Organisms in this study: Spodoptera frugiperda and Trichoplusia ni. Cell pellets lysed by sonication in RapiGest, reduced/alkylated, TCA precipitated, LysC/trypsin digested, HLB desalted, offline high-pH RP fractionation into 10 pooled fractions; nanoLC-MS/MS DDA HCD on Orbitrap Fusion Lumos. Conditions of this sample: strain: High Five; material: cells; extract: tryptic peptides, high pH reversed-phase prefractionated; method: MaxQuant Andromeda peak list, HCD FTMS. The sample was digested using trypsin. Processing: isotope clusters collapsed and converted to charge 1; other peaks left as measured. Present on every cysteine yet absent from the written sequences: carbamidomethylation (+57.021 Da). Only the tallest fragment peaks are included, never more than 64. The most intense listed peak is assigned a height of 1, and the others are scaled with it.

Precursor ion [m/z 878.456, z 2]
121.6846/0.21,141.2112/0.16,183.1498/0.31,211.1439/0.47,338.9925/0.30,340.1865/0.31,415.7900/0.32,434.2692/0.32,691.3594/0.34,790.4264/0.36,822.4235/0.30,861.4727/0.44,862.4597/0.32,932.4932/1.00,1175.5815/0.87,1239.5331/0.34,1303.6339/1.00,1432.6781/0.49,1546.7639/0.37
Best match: LPLEQNEAAVSGCIVR
Confidence: confident, 99%
Close rivals: none found
PTMs: only the fixed ones | Formula: C74H126N22O25S | Cleavages seen: 8 of 15 | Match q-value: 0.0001 | Measured neutral mass: 1754.897 Da | Residues whose order the peaks leave open: L1-P2, N6-E7, S11-R16
Assignments:
y6: 691.36
y7: 790.43
y8: 861.47
y9: 932.49
y11: 1175.58
y12: 1303.63
y13: 1432.68
b2: 211.14
a2: 183.15
internal-PLE: 340.19